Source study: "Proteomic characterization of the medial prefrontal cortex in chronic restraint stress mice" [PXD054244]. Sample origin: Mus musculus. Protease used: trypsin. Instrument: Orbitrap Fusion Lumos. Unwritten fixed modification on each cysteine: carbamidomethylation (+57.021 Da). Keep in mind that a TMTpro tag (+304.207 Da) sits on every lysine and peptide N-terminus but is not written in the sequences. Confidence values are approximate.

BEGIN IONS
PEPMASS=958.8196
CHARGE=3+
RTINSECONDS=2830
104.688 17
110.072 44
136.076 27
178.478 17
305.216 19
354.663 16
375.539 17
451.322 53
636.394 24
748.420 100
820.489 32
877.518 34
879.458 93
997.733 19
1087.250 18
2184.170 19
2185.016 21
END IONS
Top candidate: SDIQMPFTCSVTYYGPSGQK, highly likely, 90%
Modified residues: only the fixed ones
Formula: C115[13C]14H198N26[15N]4O39S2
Precursor error: +5.0 ppm
Matched intensity: 67%
Order not fixed by the main ion series: S1-Q4, P6-Y14, P16-S17, G18-Q19
Matched peaks: immonium Y at 136.076, intact tag at 305.216, y1 at 451.322, y3 at 636.394, b4 at 748.420, y5 at 820.489, y6 at 877.518, b5 at 879.458